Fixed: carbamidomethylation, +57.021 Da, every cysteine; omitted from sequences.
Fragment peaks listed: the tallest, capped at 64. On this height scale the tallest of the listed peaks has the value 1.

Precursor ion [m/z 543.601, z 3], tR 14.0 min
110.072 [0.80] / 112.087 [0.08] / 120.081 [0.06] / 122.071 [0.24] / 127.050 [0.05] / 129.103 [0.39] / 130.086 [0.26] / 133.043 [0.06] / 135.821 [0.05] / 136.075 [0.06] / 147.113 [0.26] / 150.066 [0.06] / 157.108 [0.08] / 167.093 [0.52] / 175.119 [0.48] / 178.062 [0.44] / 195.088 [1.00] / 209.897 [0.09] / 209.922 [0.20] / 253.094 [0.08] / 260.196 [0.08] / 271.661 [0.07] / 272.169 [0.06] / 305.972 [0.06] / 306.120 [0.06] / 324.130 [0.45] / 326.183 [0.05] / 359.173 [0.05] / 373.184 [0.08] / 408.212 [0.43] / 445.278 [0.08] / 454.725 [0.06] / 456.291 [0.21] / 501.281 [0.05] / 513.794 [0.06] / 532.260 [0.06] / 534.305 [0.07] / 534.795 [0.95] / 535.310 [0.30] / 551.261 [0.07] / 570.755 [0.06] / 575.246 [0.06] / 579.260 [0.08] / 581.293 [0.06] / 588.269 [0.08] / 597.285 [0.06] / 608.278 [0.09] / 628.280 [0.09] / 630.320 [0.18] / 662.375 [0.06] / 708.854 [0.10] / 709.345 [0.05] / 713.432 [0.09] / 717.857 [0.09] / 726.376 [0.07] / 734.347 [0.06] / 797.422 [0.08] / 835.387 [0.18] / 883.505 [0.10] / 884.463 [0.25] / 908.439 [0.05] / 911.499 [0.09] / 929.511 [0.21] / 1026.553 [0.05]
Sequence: GHEIGNHSNTHANLK 0.99
Theoretical neutral mass: 1627.7815 Da | Explained intensity: 43% | Organism: Clostridioides difficile | Stretches of unproven order: G1-H2, I4-N6, N9-H11
Interpreted peaks: 195.088 = b2; 110.072 = imm H; 167.093 = a2; 324.130 = b3; 129.103 = y1-H2O; 147.113 = y1; 130.086 = y1-NH3; 884.463 = y8; 708.854 = y13-H2O^2+; 628.280 = b12^2+; 608.278 = b6; 717.857 = y13^2+; 260.196 = y2; 797.422 = y7; 445.278 = y4; 306.120 = b3-H2O; 709.345 = y13-NH3^2+

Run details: organism=Clostridioides difficile 630. Sample details: strain: 630; material: spores; extract: total spore proteins, urea 8 M. The digest was prepared with trypsin. MS2 spectra: HCD, acquired on Q Exactive HF.